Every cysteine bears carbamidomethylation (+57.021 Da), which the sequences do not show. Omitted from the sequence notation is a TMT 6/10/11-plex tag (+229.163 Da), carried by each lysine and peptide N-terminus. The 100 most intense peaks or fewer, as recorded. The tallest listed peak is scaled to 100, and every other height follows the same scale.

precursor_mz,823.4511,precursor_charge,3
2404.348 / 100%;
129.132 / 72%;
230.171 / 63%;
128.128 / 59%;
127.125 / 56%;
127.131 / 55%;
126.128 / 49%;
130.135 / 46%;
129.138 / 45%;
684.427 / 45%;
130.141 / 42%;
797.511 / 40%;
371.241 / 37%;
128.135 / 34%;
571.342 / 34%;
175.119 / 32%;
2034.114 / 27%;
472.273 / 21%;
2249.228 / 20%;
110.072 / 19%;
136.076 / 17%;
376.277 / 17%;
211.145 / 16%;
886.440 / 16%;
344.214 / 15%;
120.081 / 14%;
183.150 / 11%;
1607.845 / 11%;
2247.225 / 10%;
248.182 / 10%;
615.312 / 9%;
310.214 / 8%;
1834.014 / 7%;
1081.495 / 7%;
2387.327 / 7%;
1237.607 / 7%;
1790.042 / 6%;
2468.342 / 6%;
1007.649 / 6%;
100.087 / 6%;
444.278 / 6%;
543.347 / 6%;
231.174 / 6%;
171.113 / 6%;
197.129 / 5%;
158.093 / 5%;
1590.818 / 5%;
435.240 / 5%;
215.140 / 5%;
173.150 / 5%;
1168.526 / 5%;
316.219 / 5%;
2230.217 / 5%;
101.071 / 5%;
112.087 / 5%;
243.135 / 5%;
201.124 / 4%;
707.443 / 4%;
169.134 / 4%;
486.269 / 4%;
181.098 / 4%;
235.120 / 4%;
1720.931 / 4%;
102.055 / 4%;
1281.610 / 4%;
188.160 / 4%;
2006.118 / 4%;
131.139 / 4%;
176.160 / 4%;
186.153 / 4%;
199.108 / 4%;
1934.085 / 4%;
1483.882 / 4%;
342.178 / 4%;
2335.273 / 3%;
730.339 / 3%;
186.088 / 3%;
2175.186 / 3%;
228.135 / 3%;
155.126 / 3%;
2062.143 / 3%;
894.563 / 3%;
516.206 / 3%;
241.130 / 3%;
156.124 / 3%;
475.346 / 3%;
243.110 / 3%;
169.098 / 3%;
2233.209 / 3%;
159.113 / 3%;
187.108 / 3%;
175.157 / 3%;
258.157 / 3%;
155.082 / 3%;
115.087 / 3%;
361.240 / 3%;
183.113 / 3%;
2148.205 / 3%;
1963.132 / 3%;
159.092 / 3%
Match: NQVIIPLVLSPDRDEDLM[+15.9949]R
How sure: almost certain
Could also be: none close
Mods: oxidation on M18; Calculated monoisotopic mass: 2467.3307 Da; Error: +0.3 ppm; Intensity explained: 69%; Bond coverage: 10 of 18; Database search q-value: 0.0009; Protein: Mediator of RNA polymerase II transcription subunit 8 (MED8, Q96G25); Protein positions: 73-91; Neutral mass: 2467.331 Da; Order not fixed by the main ion series: V8-D14, E15-D16, L17-M18
Fragment matches:
ion	m/z
imm(Q)	101.07
imm(E)	102.06
imm(R-NH3)	112.09
tag reporter	126.13
tag reporter	127.13
tag reporter	127.13
tag reporter	128.13
tag reporter	128.14
tag reporter	129.13
tag reporter	129.14
tag reporter	130.14
tag reporter	130.14
tag reporter	131.14
y1-NH3+	158.09
y1+	175.12
intact tag	230.17
intact tag 13C	231.17
y2-CH4SO+	258.16
int(PLV)	310.21
a1+	316.22
b1+	344.21
y3-CH4SO+	371.24
y3+	435.24
a2+	444.28
b2+	472.27
y4-CH4SO+	486.27
int(DRDE)	516.21
a3+	543.35
b3+	571.34
y5-CH4SO+	615.31
b4+	684.43
y6-CH4SO+	730.34
b5+	797.51
y7-CH4SO+	886.44
b6+	894.56
b7+	1007.65
y14-CH4SO+	1607.85
y15-CH4SO+	1720.93
b14+	1790.04
y16-CH4SO+	1834.01
a16+	2006.12
b16+	2034.11
parent+	2468.34

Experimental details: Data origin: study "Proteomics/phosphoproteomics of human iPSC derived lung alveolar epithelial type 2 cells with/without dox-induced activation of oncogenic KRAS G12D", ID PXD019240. The sample was sourced from Homo sapiens. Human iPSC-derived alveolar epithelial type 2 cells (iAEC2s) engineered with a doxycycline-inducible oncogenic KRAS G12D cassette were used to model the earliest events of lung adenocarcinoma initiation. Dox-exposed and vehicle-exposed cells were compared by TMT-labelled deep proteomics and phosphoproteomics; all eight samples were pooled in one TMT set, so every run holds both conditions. The enzyme used for digestion was trypsin. The mass spectrometer used for acquisition was Q Exactive HF-X. Multiply charged fragments may be listed at their singly charged m/z, since the data were charge-deconvoluted.